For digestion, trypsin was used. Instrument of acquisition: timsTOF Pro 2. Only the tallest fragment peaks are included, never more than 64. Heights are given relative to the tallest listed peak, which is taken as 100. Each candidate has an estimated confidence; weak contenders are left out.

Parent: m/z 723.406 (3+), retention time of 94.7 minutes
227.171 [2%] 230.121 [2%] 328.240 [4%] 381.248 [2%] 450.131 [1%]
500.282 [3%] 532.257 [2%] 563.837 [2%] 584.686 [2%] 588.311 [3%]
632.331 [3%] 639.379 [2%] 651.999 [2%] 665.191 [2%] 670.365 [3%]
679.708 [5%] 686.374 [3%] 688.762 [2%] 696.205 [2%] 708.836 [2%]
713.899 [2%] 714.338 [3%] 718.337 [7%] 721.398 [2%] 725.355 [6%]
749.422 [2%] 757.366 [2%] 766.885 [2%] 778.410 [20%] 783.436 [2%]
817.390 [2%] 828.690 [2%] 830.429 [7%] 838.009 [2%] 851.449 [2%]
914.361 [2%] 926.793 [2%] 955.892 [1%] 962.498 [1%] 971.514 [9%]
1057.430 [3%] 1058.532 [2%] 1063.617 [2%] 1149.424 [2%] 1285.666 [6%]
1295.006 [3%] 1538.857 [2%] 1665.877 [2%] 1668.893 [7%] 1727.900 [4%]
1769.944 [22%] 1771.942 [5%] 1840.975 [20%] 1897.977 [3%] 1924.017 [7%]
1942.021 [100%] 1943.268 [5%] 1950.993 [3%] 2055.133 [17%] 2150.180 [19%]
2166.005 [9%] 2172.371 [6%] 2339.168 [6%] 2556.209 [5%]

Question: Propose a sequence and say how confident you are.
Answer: ILTATIENNRVILEIDNAR (very strong, 99%)

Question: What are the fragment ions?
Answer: 588.31: y5 | 830.43: y7 | 778.41: y13++ | 1668.89: y14 | 1769.94: y15 | 1840.98: y16 | 1942.02: y17 | 971.51: y17++ | 2055.13: y18 | 227.17: b2 | 1924.02: y17-H2O | 962.50: y17-H2O++ | 381.25: b4-H2O

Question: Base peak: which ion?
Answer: m/z 1942.021, ion y17, the last 17 residues (TATIENNRVILEIDNAR), charge 1+.

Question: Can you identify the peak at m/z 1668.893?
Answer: mz=1668.893; ion=y14; description=the last 14 residues (IENNRVILEIDNAR), charge 1+

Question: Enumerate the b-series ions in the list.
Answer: b2.

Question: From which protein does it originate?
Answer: Keratin, type I cytoskeletal 13 (KRT13, P13646), residues 166 to 184.